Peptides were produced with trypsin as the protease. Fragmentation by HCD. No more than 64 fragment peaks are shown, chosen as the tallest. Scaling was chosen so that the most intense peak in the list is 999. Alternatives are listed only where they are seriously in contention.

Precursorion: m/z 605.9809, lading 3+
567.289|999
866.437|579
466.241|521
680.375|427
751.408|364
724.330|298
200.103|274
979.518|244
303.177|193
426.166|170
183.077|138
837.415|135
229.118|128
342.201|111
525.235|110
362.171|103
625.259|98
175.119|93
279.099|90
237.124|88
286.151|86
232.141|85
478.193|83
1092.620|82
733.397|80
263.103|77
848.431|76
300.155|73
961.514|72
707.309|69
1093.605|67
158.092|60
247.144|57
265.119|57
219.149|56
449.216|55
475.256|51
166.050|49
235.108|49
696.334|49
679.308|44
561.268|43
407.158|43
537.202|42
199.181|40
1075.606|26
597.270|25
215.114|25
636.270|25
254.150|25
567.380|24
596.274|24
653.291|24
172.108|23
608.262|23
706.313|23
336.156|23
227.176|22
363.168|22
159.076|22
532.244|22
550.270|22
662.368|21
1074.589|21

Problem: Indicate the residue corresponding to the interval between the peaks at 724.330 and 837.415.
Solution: The match is leucine or isoleucine (L/I): gap 113.085, residue mass 113.084.

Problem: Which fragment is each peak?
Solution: 567.289: y5, 866.437: y8, 466.241: y4, 680.375: y6, 751.408: y7, 724.330: b6, 200.103: b2, 979.518: y9, 303.177: y3, 426.166: YDF internal, 183.077: b2-NH3, 837.415: b7, 229.118: LD internal, 342.201: ILD internal, 525.235: YDFV internal, 362.171: DFV internal, 625.259: b5, 175.119: y1, 279.099: YD internal, 237.124: TY-CO internal, 286.151: y3-NH3, 232.141: y2, 478.193: b4, 733.397: y7-H2O, 263.103: DF internal, 848.431: y8-H2O, 300.155: LDA internal, 961.514: y9-H2O, 707.309: b6-NH3, 158.092: y1-NH3, 247.144: FV internal, 265.119: TY internal, 219.149: FV-CO internal, 449.216: y4-NH3, 475.256: DFVI internal, 235.108: YA internal, 696.334: a6, 407.158: QYD internal, 199.181: IL-CO internal, 597.270: a5, 215.114: y2-NH3, 172.108: a2, 706.313: b6-H2O, 336.156: TYA internal, 227.176: IL internal, 363.168: b3, 662.368: y6-H2O, 1074.589: y10-H2O

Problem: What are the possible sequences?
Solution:
* AQYDFVILDALTYAGR (99%)

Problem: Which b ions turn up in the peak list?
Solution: b2, b3, b4, b5, b6 and b7.